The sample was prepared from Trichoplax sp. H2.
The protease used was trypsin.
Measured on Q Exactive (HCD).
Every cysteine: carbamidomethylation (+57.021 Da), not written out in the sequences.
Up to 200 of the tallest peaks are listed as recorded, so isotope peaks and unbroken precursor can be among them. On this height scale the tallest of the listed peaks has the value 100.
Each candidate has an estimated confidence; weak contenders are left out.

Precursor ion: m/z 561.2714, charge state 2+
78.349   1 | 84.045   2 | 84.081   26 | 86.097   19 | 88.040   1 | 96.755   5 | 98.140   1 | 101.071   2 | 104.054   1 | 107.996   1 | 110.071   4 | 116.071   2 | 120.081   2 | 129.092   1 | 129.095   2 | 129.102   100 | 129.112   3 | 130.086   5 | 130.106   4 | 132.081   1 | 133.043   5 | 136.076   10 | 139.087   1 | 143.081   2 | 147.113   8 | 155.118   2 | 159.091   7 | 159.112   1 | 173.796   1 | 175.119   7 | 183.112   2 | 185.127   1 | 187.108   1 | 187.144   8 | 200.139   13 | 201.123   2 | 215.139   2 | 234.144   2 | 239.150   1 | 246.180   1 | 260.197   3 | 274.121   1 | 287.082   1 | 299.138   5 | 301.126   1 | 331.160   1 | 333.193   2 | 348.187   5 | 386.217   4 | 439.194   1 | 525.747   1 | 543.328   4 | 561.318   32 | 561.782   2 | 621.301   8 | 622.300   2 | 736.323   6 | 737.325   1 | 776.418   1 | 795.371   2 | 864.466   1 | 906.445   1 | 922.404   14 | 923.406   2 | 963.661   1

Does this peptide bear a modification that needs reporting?
No reportable modification.

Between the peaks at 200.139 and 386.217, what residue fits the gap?
The distance between the peaks is 186.078, which fits the residue mass of tryptophan (W), 186.079.

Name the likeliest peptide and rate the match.
AKWDSWNSK
Match confidence: confident, 99%
Runners-up: n/a

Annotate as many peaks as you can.
- 147.113: y1
- 234.144: y2
- 348.187: y3
- 621.301: y5
- 736.323: y6
- 922.404: y7
- 525.747: y8 2+
- 200.139: b2
- 386.217: b3
- 129.102: y1-H2O
- 130.086: y1-NH3
- 331.160: y3-NH3
- 183.112: b2-NH3
- 84.081: immonium K-NH3
- 88.040: immonium D
- 159.091: immonium W
- 130.106: y1-H2O isotope
- 622.300: y5 isotope
- 737.325: y6 isotope
- 923.406: y7 isotope

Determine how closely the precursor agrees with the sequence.
A theoretical m/z of 561.2724 puts the error at -1.7 ppm.

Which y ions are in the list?
y1, y2, y3, y5, y6, y7 and y8.